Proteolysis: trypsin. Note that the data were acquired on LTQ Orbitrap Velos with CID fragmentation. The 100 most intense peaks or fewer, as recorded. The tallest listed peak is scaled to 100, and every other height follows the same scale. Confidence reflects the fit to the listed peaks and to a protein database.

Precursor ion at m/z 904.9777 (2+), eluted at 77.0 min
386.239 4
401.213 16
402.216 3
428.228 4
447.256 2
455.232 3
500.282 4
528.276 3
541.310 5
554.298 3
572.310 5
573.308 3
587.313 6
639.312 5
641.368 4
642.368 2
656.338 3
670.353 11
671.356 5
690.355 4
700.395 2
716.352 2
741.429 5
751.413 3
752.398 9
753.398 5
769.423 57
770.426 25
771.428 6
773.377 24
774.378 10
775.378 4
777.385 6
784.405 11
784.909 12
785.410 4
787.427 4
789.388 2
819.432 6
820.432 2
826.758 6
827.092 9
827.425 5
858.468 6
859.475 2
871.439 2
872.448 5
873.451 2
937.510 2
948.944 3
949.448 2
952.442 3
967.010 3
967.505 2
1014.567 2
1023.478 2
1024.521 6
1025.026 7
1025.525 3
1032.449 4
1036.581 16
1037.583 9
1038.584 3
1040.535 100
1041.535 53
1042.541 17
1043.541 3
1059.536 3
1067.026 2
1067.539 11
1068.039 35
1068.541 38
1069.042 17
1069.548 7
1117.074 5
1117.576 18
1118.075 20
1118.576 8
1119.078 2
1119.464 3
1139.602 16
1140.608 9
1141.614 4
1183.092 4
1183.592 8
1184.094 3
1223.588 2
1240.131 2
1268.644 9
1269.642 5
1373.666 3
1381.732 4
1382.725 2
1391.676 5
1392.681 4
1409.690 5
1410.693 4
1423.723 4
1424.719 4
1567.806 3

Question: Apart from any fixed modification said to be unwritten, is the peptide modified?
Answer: No reportable modification.

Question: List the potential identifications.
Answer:
1. LQWLEVPAVGSNEPAAK (0.98)

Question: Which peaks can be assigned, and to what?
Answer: 386.239 is y4, 428.228 is b3, 528.276 is int(WLEV), 541.310 is b4, 670.353 is b5, 671.356 is b5 13C, 716.352 is y7, 741.429 is a6, 751.413 is b6-H2O, 752.398 is b6-NH3, 753.398 is b6-NH3 13C, 769.423 is b6, 770.426 is b6 13C, 771.428 is b6 13C2, 773.377 is y8, 774.378 is y8 13C, 775.378 is y8 13C2, 784.405 is y15++, 784.909 is y15++ 13C, 785.410 is y15++ 13C2, 872.448 is y9, 873.451 is y9 13C, 937.510 is b8, 1036.581 is b9, 1037.583 is b9 13C, 1038.584 is b9 13C2, 1040.535 is y11, 1041.535 is y11 13C, 1042.541 is y11 13C2, 1043.541 is y11 13C3, 1139.602 is y12, 1140.608 is y12 13C, 1141.614 is y12 13C2, 1268.644 is y13, 1269.642 is y13 13C, 1381.732 is y14, 1382.725 is y14 13C, 1423.723 is b13, 1424.719 is b13 13C, 1567.806 is y15

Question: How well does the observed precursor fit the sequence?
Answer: The deviation from the calculated m/z of 904.9807 is -3.3 ppm.

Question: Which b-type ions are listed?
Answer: b3, b4, b5, b6, b8, b9 and b13.

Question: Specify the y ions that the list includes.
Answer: y4, y7, y8, y9, y11, y12, y13, y14 and y15.